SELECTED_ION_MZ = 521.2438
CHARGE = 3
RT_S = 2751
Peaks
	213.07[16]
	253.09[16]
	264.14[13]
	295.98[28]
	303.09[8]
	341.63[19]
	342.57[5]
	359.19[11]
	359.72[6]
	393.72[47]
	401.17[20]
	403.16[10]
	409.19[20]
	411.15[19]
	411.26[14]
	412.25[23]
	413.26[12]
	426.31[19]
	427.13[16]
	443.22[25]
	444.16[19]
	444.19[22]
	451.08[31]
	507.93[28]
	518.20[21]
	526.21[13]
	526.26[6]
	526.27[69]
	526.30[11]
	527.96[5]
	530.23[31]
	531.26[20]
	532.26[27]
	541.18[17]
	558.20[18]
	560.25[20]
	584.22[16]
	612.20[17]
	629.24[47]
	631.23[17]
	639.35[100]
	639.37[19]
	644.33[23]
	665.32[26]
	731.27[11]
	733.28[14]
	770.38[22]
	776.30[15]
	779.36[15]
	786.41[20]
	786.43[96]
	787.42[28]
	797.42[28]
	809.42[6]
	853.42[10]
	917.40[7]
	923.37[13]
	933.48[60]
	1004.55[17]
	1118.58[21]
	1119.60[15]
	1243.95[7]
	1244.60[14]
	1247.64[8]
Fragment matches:
| m/z | ion |
|---|---|
| 526.27 | y4 |
| 639.35 | y5 |
| 786.43 | y6 |
| 393.72 | y6 2+ |
| 933.48 | y7 |
| 1004.55 | y8 |
| 1118.58 | y9 |
| 1247.64 | y10 |
| 444.16 | b3 |
| 558.20 | b4 |
| 629.24 | b5 |
| 776.30 | b6 |
| 923.37 | b7 |
| 541.18 | b4-NH3 |
| 612.20 | b5-NH3 |
| 253.09 | internal-DH |
Proposed peptide: (cam)-C(cam)PENAFFLDHVR, likely

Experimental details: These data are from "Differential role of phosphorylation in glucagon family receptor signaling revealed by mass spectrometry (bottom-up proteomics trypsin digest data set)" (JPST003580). In terms of species, the sample is from Homo sapiens. Sample conditions: strain: FreeStyle 293-F; material: cells; treatment: vehicle (DMSO); time: 10 min. The sample was digested using trypsin.